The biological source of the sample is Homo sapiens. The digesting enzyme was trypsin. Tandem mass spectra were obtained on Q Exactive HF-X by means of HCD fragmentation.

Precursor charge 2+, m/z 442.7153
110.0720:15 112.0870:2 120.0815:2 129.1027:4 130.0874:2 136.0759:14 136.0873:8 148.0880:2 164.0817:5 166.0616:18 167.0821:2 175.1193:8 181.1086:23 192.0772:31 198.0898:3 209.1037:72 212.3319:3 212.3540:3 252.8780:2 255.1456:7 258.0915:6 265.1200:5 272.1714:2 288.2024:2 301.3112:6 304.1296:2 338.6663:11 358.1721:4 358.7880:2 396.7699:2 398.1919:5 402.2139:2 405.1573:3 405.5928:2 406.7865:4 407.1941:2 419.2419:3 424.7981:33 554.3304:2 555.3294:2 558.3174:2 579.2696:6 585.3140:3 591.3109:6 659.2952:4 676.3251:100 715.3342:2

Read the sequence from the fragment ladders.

The 2+ precursor at m/z 442.7153 corresponds to a neutral mass of 883.416 Da.

From the C-terminus, the y series, with water plus one proton (19.018) as its origin:
y1 175.1193: +156.1015 = R
y2 272.1714: +97.0521 = P
y3 419.2419: +147.0705 = F
y4 579.2696: +160.0277 = C(+57.02)
y5 676.3251: +97.0555 = P
Step from the final y ion to the whole peptide (MH+): 208.10 = maybe A + H; order not shown

Together the steps give [208.10 Da]PC[Carbamidomethyl]FPR, with each open stretch written as its mass.

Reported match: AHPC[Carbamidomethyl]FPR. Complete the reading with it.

208.10 Da is AH, whose residues add up to 208.096.
The whole peptide comes to 883.412 Da, against 883.416 measured.

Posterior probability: 0.99
Ions assigned: immonium H (110.0720) | immonium R-NH3 (112.0870) | immonium F (120.0815) | y1 (175.1193) | a2 (181.1086) | b2 (209.1037) | y2-NH3 (255.1456) | PC[Carbamidomethyl] internal (258.0915) | y2 (272.1714) | y5²⁺ (338.6663) | y3-NH3 (402.2139) | PC[Carbamidomethyl]F internal (405.1573) | y6²⁺ (407.1941) | y3 (419.2419) | y4 (579.2696) | y5-NH3 (659.2952) | y5 (676.3251)